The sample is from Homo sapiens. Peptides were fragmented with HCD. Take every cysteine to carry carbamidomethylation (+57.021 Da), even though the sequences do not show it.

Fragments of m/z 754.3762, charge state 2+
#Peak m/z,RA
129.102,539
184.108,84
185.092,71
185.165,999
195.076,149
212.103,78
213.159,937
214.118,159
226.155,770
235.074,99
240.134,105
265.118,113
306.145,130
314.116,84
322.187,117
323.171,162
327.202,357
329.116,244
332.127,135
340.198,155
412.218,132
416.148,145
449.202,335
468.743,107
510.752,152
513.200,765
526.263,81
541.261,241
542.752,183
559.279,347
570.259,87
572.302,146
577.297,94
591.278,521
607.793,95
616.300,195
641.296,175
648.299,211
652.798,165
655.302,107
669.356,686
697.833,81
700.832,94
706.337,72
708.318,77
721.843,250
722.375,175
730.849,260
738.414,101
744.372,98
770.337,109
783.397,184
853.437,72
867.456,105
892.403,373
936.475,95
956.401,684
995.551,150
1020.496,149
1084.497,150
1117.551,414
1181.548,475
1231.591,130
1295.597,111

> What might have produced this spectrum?
IVNPKGEEKPSM(+15.99)Y [99%]

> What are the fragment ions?
ion	m/z
int(NP-CO)	184.108
int(PS)	185.092
a2	185.165
int(NP)	212.103
b2	213.159
int(VN)	214.118
int(PK)	226.155
int(SM(+15.99))	235.074
y2-CH4SO	265.118
int(PSM(+15.99)-H2O)	314.116
b3	327.202
y2	329.116
int(PSM(+15.99))	332.127
int(NPK)	340.198
int(PKGE)	412.218
y3	416.148
y4-CH4SO	449.202
y9-CH4SO^2+	510.752
y4	513.200
int(PKGEE)	541.261
y9^2+	542.752
y10-CH4SO^2+	559.279
y5-CH4SO	577.297
y10^2+	591.278
y11-CH4SO^2+	616.300
y5	641.296
y11^2+	648.299
int(PKGEEK)	669.356
y12^2+	697.833
y6-CH4SO	706.337
prec-CH4SO^2+	722.375
b7	738.414
y6	770.337
b8	867.456
y8-CH4SO	892.403
y8	956.401
b9	995.551
y9-CH4SO	1020.496
y9	1084.497
y10-CH4SO	1117.551
y10	1181.548
y11-CH4SO	1231.591
y11	1295.597

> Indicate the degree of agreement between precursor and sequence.
The error is -0.7 ppm, given a calculated m/z of 754.3767.

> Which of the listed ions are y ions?
y2, y3, y4, y5, y6, y8, y9, y10, y11 and y12.

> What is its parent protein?
Proteasome activator complex subunit 2 (PSME2, Q9UL46), residues 227 to 239.

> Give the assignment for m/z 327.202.
The annotation at m/z 327.202 is b3, which stands for the first 3 residues (IVN), charge 1+.